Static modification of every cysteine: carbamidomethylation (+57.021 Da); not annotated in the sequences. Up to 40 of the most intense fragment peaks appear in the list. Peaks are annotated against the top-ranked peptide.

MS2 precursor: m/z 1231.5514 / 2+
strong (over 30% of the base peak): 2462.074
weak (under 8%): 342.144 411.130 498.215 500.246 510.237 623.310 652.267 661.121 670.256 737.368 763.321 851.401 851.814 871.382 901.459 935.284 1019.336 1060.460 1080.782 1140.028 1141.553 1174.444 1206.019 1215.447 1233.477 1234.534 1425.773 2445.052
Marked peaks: 498.215 = b5-H2O; 623.310 = y5; 737.368 = y6; 851.401 = y7; 871.382 = y15-NH3(2+); 1060.460 = b11; 2462.074 = p
Peptide call: GEISESTGPSDTYTWNNDVFSR
Assignment confidence: about even, 60%
Other contenders: none of these (about even, 40%)
Observed mass: 2461.088 Da

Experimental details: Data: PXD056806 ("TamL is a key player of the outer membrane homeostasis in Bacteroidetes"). The sample was taken from Flavobacterium johnsoniae. The sample: medium: CYE medium. The proteins had been digested by trypsin. Measurements were performed with timsTOF Pro as the instrument.